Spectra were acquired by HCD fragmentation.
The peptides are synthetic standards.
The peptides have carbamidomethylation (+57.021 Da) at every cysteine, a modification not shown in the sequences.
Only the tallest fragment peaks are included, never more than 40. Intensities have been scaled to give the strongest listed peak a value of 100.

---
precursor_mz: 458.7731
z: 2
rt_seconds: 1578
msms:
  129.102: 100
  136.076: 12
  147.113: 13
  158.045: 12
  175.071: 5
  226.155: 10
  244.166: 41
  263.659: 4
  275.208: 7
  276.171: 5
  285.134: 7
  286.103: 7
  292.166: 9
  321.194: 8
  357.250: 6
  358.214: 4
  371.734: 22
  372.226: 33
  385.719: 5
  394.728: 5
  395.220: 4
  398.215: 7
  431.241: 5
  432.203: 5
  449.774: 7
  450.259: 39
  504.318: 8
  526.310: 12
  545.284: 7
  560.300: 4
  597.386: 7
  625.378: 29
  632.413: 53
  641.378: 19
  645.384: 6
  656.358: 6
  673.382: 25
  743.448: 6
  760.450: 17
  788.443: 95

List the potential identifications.
KFHFLPK - very high, 99%

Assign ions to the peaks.
129.102,y1-H2O
147.113,y1
226.155,y2-H2O
244.166,y2
276.171,b2
285.134,FH internal
321.194,y5++
357.250,y3
358.214,FLP internal
385.719,b6++
394.728,y6++
395.220,b3-H2O
432.203,FHF internal
450.259,p-NH3++
504.318,y4
545.284,FHFL internal
560.300,b4
641.378,y5
645.384,a5
656.358,b5-NH3
673.382,b5
788.443,y6

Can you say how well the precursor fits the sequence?
Calculated m/z 458.7738 implies an error of -1.5 ppm.